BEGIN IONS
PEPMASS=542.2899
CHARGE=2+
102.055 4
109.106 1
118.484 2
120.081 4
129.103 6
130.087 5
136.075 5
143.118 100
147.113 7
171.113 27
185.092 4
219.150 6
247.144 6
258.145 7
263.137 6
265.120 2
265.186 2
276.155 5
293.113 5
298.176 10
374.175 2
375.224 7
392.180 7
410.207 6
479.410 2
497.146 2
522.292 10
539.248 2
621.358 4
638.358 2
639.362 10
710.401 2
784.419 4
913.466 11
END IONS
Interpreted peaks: 102.055 (imm E), 120.081 (imm F), 129.103 (y1-18), 130.087 (y1-17), 136.075 (imm Y), 143.118 (a2), 147.113 (y1), 171.113 (b2), 219.150 (internal VF-28), 247.144 (internal VF), 258.145 (y2-18), 263.137 (internal YV), 265.120 (internal EY-28), 276.155 (y2), 293.113 (internal EY), 375.224 (y3), 392.180 (internal EYV), 410.207 (internal YVF), 522.292 (y4), 539.248 (internal EYVF), 621.358 (y5), 784.419 (y6), 913.466 (y7)
First choice: GIEYVFVQ[+0.9840]K
Match confidence: 0.99
Modified residues: deamidation on Q8
Backbone bonds with an ion: 7 of 8
Protein's organism: Bacillus subtilis
Residues the ladder does not order: G1-I2

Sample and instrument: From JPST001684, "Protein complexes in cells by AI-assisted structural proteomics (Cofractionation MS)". Taxon: Bacillus subtilis subsp. subtilis str. 168. Sample conditions: strain: 168. The digestion used trypsin. Measured on Q Exactive.